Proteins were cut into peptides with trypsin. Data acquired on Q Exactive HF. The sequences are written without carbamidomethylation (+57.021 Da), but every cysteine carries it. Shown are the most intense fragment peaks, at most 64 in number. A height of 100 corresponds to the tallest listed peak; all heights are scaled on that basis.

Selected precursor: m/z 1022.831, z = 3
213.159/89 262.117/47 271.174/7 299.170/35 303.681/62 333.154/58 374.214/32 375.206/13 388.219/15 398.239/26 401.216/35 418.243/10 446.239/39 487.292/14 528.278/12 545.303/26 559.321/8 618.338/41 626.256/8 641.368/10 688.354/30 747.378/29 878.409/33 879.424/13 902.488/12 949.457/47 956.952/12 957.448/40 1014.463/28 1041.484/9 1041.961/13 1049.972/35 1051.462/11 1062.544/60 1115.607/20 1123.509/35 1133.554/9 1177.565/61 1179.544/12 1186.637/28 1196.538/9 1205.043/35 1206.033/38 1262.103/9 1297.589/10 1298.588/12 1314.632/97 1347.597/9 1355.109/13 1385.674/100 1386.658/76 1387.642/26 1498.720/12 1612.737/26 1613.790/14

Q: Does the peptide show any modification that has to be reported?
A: Modifications to report: none.

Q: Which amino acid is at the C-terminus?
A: R, that is, arginine.

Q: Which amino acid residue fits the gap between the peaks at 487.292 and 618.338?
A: Gap of 131.046 observed, consistent with residue mass 131.040 for methionine (M).

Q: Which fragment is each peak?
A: 374.21 is y3+ +AQR | 487.29 is y4+ +I | 618.34 is y5+ +M | 747.38 is y6+ +E | 878.41 is y7+ +M | 949.46 is y8+ +A | 1062.54 is y9+ +L | 1177.57 is y10+ +D | 1314.63 is y11+ +H | 1385.67 is y12+ +A | 956.95 is y17++ | 1014.46 is y18++ +D | 1049.97 is y19++ +A | 1123.51 is y20++ +F | 1205.04 is y21++ +Y | 213.16 is b2+ +VL | 545.30 is b5+ +FNA | 1297.59 is y11-NH3+ | 1041.48 is y19-NH3++ | 1196.54 is y21-NH3++ | 528.28 is b5-NH3+ | 641.37 is b6-NH3+ | 262.12 is int(FN) | 299.17 is int(NAL) | 333.15 is int(FNA) | 446.24 is int(LFNA) | 1298.59 is y11-NH3+ isotope

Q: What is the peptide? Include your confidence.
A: VLFNALYFADGNENLAHDLAMEMIAQR
How sure: 99%
Close rivals: none close

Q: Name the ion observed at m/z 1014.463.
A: m/z: 1014.463 | Ion: y18++ | Description: the last 18 residues (DGNENLAHDLAMEMIAQR), charge 2+

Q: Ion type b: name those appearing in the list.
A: b2 and b5.

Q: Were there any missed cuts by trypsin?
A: There are none.